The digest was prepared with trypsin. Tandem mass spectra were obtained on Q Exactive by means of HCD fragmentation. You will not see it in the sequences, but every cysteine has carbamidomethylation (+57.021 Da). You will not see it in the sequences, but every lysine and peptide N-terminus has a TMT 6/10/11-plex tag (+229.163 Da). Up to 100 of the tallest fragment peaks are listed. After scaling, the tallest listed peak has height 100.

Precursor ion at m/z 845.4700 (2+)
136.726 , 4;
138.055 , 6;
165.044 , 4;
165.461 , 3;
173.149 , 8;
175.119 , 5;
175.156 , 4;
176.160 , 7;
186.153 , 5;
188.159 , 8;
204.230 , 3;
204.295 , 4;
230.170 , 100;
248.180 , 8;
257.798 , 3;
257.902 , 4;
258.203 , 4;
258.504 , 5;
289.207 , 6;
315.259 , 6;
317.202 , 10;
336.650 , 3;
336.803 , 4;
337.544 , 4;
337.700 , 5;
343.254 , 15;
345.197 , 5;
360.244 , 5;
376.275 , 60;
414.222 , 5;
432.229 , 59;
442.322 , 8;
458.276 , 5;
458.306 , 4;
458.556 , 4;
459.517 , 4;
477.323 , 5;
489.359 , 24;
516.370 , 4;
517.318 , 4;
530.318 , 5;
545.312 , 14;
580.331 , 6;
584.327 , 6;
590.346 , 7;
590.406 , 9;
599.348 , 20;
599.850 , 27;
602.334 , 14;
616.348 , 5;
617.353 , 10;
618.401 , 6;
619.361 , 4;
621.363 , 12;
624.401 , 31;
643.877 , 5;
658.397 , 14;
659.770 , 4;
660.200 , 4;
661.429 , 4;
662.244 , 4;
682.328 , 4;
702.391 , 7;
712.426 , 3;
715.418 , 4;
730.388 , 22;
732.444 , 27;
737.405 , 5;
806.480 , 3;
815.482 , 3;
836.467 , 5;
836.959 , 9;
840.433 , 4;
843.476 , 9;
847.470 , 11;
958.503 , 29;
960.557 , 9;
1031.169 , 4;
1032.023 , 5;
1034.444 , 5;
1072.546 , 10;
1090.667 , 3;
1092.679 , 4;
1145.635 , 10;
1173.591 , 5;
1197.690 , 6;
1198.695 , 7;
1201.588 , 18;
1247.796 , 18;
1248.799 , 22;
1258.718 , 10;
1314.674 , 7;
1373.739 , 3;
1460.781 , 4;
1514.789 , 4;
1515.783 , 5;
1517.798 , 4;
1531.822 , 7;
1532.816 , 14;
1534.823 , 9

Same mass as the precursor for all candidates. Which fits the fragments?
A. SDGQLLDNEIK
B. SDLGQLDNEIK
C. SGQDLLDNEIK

Choice B, SDLGQLDNEIK.

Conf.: confident, 99%
Assigned peaks: 230.170 = cleaved tag, 289.207 = a1, 317.202 = b1, 376.275 = y1, 414.222 = b2-H2O, 432.229 = b2, 489.359 = y2, 517.318 = a3, 545.312 = b3, 584.327 = b4-H2O, 602.334 = b4, 618.401 = y3, 715.418 = y4-NH3, 730.388 = b5, 732.444 = y4, 815.482 = a6, 836.467 = parent-H2O(2+), 836.959 = parent-NH3(2+), 843.476 = b6, 847.470 = y5, 958.503 = b7, 960.557 = y6, 1072.546 = b8, 1145.635 = y8, 1173.591 = a9, 1201.588 = b9, 1258.718 = y9, 1314.674 = b10, 1373.739 = y10